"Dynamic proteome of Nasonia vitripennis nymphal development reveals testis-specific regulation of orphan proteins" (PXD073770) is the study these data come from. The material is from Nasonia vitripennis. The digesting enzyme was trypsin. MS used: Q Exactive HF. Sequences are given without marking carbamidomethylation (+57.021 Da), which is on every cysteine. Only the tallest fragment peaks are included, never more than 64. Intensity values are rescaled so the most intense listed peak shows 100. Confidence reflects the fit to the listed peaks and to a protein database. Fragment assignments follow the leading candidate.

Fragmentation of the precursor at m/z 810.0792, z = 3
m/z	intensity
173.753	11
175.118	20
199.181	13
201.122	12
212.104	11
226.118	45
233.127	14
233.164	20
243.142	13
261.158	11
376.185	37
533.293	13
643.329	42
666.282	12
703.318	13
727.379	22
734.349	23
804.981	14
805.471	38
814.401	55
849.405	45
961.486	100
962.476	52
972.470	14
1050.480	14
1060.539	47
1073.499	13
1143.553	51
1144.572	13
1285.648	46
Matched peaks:
| m/z | ion |
|---|---|
| 175.118 | y1 +R |
| 533.293 | y5 |
| 727.379 | y7 +GH |
| 814.401 | y8 +S |
| 961.486 | y9 +F |
| 1060.539 | y10 +V |
| 1285.648 | y12 +PQ |
| 643.329 | y12^2+ |
| 849.405 | y16^2+ |
| 261.158 | b2 +IF |
| 376.185 | b3 +D |
| 1143.553 | b10 |
| 243.142 | b2-H2O |
| 233.164 | a2 |
| 226.118 | internal-PQ |
ID: IFDLNKPEADPQVFSGHTSGIR [0.90]
Modifications: none | Formula: C108H166N30O34 | Calculated monoisotopic mass: 2427.2183 Da | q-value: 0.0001 | Protein: Serine-threonine kinase receptor-associated protein (100118098, A0A7M7G1Q3) | Position in protein: 127-148 | Organism: Nasonia vitripennis | Precursor neutral mass: 2427.216 Da | Order not shown by the fragments: I1-F2, L4-K6, P7-D10, P11-Q12, G16-H17, T18-I21